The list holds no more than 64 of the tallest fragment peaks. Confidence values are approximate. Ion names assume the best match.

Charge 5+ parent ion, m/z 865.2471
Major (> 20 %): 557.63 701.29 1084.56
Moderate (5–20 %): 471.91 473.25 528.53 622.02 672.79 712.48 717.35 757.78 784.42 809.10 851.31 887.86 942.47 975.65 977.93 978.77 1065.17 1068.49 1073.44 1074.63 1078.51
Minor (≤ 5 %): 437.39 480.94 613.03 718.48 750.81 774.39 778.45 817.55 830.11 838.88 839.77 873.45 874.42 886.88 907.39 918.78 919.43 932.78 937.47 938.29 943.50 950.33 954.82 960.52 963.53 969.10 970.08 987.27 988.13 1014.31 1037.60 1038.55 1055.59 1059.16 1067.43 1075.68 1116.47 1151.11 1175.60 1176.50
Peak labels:
- y(8)²⁺, 701.29
- y(5)²⁺, 557.63
- b(8), 1073.44
- y(9)²⁺, 757.78
- y(16)³⁺, 784.42
- y(7)²⁺, 672.79
- b(8) M+1, 1074.63
- b(7)-H2O, 942.47
- b(4), 717.35
- y(2), 473.25
- b(6), 873.45
- b(7)-H2O M+1, 943.50
- b(5), 774.39
- b(7), 960.52
- b(6) M+1, 874.42
- b(4) M+1, 718.48
Assignment: [TMT6plex]-IC[Carbamidomethyl]DVGVSLPLDENMTVTDPEAC[Carbamidomethyl]YIGTEPWK[TMT6plex]PK[TMT6plex]
Match confidence: 99%
Calculated mass: 4321.1929 Da
Error: +1.4 ppm
Backbone bonds with an ion: 11 of 31
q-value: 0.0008
Protein: Lymphokine-activated killer T-cell-originated protein kinase (PBK, Q96KB5)
Protein positions: 184-215
Organism: Homo sapiens

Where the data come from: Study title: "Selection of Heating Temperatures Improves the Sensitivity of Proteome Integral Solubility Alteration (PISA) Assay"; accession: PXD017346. Species sampled: Homo sapiens. Sample details: material: cell line lysate. Peptides were generated by digestion with trypsin. Tandem mass spectra were obtained on Orbitrap Fusion by means of CID fragmentation. Fragment masses are of low resolution, good to about 0.5 m/z.